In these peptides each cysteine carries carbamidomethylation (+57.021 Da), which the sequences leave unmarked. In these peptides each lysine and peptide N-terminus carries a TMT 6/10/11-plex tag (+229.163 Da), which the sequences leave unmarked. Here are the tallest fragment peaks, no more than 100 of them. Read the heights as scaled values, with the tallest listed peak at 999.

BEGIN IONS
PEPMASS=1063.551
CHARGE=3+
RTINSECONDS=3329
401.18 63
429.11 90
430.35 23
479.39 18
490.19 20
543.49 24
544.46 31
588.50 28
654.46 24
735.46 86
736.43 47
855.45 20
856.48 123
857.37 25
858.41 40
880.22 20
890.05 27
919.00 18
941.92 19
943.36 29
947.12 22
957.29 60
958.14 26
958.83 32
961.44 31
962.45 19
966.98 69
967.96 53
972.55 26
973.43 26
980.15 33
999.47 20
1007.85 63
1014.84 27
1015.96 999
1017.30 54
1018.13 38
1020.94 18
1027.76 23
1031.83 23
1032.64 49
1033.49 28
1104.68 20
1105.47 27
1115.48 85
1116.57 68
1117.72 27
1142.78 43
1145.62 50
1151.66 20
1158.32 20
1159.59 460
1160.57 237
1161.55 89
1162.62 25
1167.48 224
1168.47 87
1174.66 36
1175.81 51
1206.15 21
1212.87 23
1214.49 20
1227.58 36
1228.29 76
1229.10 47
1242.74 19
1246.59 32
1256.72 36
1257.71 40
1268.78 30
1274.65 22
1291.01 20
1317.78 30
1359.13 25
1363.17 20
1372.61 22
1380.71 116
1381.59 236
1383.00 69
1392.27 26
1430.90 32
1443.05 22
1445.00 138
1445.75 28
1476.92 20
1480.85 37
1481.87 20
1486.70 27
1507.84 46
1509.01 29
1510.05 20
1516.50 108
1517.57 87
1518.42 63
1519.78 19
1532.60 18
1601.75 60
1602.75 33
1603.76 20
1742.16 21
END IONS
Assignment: AGAPQSDTFAAAITGGLRDPTPEGSTTTIR
Assignment confidence: 0.99
Competing matches: none close
Modifications: only the fixed ones
Theoretical neutral mass: 3187.6312 Da
Intensity explained: 49%
Bond coverage: 13 of 29
Observed mass: 3187.631 Da
Fragment annotation: 401.18 a3, 429.11 b3, 490.19 y4, 654.46 b5, 735.46 y7, 736.43 y7 iso1, 856.48 b7, 857.37 b7 iso1, 961.44 y9, 962.45 y9 iso1, 1015.96 b19++, 1104.68 b9, 1159.59 y11, 1160.57 y11 iso1, 1167.48 y23++, 1227.58 b23++, 1246.59 b11, 1274.65 y12, 1317.78 b12, 1380.71 y27++, 1445.00 y29++, 1507.84 b29++

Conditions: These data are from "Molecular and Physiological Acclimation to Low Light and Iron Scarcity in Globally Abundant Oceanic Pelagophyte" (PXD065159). The biological source of the sample is Pelagomonas calceolata. Proteins were subjected to digestion with trypsin. Mass spectrometer: LTQ Orbitrap Velos. Fragmentation method: CID. MS2 resolution: low (0.5 m/z tolerance).